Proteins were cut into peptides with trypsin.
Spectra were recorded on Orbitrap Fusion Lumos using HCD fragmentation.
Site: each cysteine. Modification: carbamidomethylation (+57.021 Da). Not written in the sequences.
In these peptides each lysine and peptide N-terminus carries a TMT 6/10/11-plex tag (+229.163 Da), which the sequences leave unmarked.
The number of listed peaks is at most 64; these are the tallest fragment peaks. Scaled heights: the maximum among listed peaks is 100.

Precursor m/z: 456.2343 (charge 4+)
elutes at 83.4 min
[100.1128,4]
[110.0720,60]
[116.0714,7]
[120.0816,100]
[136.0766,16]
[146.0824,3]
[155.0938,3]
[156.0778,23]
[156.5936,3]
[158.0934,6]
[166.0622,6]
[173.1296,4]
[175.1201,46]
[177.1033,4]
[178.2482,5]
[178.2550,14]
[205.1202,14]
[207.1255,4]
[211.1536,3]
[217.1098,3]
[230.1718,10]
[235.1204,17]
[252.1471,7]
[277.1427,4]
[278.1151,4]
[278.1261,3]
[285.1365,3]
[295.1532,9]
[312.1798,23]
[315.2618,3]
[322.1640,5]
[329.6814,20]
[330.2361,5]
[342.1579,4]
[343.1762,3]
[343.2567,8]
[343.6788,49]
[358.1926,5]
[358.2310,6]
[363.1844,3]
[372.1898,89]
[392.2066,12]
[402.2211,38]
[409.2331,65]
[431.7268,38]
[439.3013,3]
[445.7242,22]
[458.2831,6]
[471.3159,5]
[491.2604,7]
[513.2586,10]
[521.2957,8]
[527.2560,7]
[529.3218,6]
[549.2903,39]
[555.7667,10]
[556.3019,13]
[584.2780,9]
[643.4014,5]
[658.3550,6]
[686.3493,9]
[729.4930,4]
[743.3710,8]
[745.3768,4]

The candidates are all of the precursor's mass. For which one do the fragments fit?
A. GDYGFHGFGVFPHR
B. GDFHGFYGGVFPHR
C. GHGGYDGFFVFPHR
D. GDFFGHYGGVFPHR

Option B, GDFHGFYGGVFPHR. Count the b and y ions that match: 9 for A, 16 for B, 7 for C and 12 for D.

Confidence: 99%
Interpreted peaks:
- H immonium, 110.0720
- F immonium, 120.0816
- Y immonium, 136.0766
- y2^2, 156.5936
- y1-17, 158.0934
- y1, 175.1201
- y3^2, 205.1202
- int(PH-28), 207.1255
- intact tag, 230.1718
- int(PH), 235.1204
- int(YGG), 278.1151
- int(FH), 285.1365
- y2-17, 295.1532
- y2, 312.1798
- int(FHG), 342.1579
- b4^2, 343.6788
- b5-18^2, 363.1844
- b5^2, 372.1898
- y3-17, 392.2066
- b2, 402.2211
- y3, 409.2331
- b6^2, 445.7242
- a3, 521.2957
- b7^2, 527.2560
- b3, 549.2903
- b8^2, 555.7667
- y4, 556.3019
- b9^2, 584.2780
- a4, 658.3550
- b4, 686.3493
- b5, 743.3710